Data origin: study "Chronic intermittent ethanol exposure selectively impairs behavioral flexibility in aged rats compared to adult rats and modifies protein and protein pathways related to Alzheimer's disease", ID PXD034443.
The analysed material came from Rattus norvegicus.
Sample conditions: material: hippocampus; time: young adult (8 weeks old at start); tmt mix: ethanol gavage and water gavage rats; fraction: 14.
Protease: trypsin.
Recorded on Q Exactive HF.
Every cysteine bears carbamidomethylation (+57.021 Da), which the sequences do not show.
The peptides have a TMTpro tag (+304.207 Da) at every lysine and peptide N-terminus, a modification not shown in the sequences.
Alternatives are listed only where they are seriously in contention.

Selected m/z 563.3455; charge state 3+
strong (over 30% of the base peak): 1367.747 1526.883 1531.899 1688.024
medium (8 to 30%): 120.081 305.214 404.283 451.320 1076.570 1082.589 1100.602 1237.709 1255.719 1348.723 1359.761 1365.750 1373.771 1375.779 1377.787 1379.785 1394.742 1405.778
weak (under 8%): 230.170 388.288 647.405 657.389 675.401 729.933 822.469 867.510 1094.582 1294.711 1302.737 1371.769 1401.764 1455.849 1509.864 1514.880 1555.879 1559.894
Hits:
- PSKRHDIAR (35%)
Measured neutral mass: 1687.015 Da
Peak assignments: cleaved tag 305.214 | precursor 1688.024